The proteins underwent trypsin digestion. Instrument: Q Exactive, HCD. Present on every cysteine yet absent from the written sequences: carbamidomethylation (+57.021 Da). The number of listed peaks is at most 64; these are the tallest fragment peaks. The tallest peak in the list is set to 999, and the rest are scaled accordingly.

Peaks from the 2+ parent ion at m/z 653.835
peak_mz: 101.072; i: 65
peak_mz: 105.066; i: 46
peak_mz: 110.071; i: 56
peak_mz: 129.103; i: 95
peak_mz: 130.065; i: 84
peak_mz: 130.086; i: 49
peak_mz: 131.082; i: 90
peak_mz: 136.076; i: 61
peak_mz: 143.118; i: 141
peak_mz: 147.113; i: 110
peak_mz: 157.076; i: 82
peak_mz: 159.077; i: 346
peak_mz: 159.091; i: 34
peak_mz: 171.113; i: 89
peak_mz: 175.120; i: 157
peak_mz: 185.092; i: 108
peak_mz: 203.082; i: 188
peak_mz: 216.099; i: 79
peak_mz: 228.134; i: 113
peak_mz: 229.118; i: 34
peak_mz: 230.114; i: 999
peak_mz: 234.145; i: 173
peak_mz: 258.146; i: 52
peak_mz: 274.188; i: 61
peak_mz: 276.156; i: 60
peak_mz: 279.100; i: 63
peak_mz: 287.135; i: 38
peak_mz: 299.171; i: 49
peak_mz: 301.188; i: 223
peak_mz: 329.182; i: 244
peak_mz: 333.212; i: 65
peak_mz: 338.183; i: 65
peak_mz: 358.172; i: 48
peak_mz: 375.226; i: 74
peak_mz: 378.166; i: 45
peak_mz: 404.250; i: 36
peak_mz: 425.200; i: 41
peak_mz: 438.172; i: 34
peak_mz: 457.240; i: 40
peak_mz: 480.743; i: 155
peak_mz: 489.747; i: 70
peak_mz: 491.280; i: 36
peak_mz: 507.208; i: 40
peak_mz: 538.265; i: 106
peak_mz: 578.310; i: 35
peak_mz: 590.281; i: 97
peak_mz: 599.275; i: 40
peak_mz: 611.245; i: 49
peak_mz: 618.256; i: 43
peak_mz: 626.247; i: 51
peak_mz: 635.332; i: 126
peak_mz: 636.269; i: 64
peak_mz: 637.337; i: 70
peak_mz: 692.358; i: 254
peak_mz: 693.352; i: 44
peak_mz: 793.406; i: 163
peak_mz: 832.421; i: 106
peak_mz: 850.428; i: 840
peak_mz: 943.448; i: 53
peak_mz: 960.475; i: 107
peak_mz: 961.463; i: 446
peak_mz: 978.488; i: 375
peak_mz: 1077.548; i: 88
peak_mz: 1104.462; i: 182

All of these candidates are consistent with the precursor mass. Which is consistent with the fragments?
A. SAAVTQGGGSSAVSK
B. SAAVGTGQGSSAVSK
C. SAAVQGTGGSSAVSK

SAAVQGTGGSSAVSK, choice C. Looking at matched b and y ions, we get 14 for A, 13 for B and 17 for C.

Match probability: 0.99
Peak annotations:
ion	m/z
b3	230.114
y10	850.428
y11-17	961.463
y11	978.488
b2	159.077
y8	692.358
b4	329.182
a4	301.188
y2	234.145
y9	793.406
y11-18(2+)	480.743
int. AV-28	143.118
y7	635.332
int. VQ	228.134
y1	147.113
y11-18	960.475
y10-18	832.421
y1-18	129.103
a2	131.082
int. AV	171.113
y12	1077.548
int. GTG	216.099
y11(2+)	489.747
y3	333.212
imm(Q)	101.072
int. SAV	258.146
int. AVQ	299.171
y1-17	130.086
b5	457.240
int. QGT	287.135
y4	404.250
y5	491.280
y6	578.310